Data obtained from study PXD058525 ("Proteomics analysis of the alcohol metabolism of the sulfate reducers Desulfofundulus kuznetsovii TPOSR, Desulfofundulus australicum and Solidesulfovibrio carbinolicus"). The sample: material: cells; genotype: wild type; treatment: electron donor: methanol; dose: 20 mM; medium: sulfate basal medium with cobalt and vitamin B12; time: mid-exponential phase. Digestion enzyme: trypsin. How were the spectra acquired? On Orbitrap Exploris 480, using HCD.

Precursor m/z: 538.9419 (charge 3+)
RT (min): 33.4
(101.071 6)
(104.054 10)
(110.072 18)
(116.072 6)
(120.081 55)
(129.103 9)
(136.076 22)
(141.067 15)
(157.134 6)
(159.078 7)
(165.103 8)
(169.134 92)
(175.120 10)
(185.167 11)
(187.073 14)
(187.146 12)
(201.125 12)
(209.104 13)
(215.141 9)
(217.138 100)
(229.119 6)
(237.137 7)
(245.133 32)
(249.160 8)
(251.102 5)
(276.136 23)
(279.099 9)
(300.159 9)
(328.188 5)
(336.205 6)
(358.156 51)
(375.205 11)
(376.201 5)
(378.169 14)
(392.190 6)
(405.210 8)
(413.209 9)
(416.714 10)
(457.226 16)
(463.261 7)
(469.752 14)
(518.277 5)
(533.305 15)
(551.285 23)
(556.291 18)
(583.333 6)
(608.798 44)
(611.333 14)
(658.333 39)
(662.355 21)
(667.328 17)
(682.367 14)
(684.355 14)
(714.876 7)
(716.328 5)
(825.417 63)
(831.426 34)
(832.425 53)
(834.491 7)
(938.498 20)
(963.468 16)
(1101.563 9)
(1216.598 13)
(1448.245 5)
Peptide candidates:
1) ADIVDYIYEKTER (99%)
Modified residues: none | Formula: C72H111N17O25 | Calculated mass: 1613.7937 Da | Matched intensity: 32% | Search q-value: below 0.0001 | Protein: Integration host factor subunit alpha (C3Y92_00740, A0A4P6HFG9) | Neutral mass: 1613.804 Da | Order not fixed by the main ion series: A1-D2, T11-E12
Annotation: 825.417 = y6+, 608.798 = y9++, 658.333 = y10++, 551.285 = y8++, 136.076 = Y immonium, 662.355 = y5+, 938.498 = y7+, 533.305 = y4+, 378.169 = int(VDY), 187.073 = b2+, 469.752 = y7++, 1216.598 = y9+, 175.120 = y1+, 300.159 = b3+, 1101.563 = y8+, 413.209 = y6++, 405.210 = y3+, 714.876 = y11++, 159.078 = a2+, 328.188 = int(DIV)